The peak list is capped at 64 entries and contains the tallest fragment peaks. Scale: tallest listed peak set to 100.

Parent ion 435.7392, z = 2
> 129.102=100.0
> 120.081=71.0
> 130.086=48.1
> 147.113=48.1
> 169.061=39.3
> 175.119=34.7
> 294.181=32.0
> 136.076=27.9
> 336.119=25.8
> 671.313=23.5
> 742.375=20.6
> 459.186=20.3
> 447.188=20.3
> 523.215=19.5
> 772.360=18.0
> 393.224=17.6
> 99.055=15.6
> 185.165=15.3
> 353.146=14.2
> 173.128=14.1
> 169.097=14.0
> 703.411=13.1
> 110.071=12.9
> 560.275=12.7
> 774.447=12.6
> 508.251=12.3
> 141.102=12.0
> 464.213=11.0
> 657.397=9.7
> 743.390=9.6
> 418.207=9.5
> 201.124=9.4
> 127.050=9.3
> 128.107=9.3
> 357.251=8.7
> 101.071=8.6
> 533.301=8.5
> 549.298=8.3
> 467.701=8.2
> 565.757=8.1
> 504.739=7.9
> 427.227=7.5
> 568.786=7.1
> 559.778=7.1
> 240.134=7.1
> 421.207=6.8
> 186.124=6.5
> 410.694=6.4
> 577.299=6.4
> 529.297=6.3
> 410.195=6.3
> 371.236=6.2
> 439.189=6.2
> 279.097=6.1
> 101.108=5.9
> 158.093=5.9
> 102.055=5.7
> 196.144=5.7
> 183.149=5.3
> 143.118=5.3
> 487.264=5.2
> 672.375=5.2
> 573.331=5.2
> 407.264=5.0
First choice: KGYDIFK - 99%
Calculated mass: 869.4647 Da | Matched intensity: 48% | Cleavages seen: 5 of 6 | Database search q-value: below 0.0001 | Taxon: Cupriavidus metallidurans | Observed mass: 869.464 Da
Peaks accounted for:
> 129.102=100.0 y1-H2O
> 120.081=71.0 immonium F
> 130.086=48.1 y1-NH3
> 147.113=48.1 y1
> 169.061=39.3 ?
> 175.119=34.7 ?
> 294.181=32.0 y2
> 136.076=27.9 immonium Y
> 336.119=25.8 internal GYD
> 671.313=23.5 ?
> 742.375=20.6 y6
> 459.186=20.3 ?
> 447.188=20.3 b4-NH3
> 523.215=19.5 ?
> 772.360=18.0 ?
> 393.224=17.6 ?
> 99.055=15.6 ?
> 185.165=15.3 ?
> 353.146=14.2 ?
> 173.128=14.1 ?
> 169.097=14.0 b2-NH3
> 703.411=13.1 ?
> 110.071=12.9 ?
> 560.275=12.7 b5-NH3
> 774.447=12.6 ?
> 508.251=12.3 ?
> 141.102=12.0 ?
> 464.213=11.0 b4
> 657.397=9.7 ?
> 743.390=9.6 ?
> 418.207=9.5 ?
> 201.124=9.4 ?
> 127.050=9.3 ?
> 128.107=9.3 ?
> 357.251=8.7 ?
> 101.071=8.6 ?
> 533.301=8.5 ?
> 549.298=8.3 a5
> 467.701=8.2 ?
> 565.757=8.1 ?
> 504.739=7.9 ?
> 427.227=7.5 precursor-NH3++
> 568.786=7.1 ?
> 559.778=7.1 ?
> 240.134=7.1 ?
> 421.207=6.8 ?
> 186.124=6.5 b2
> 410.694=6.4 ?
> 577.299=6.4 b5
> 529.297=6.3 ?
> 410.195=6.3 ?
> 371.236=6.2 ?
> 439.189=6.2 ?
> 279.097=6.1 ?
> 101.108=5.9 a1
> 158.093=5.9 ?
> 102.055=5.7 ?
> 196.144=5.7 ?
> 183.149=5.3 ?
> 143.118=5.3 ?
> 487.264=5.2 ?
> 672.375=5.2 ?
> 573.331=5.2 ?
> 407.264=5.0 y3

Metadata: Source species: Cupriavidus metallidurans CH34. Enzyme used for proteolysis: trypsin. Precursors were fragmented using HCD; instrument: Orbitrap Exploris 480.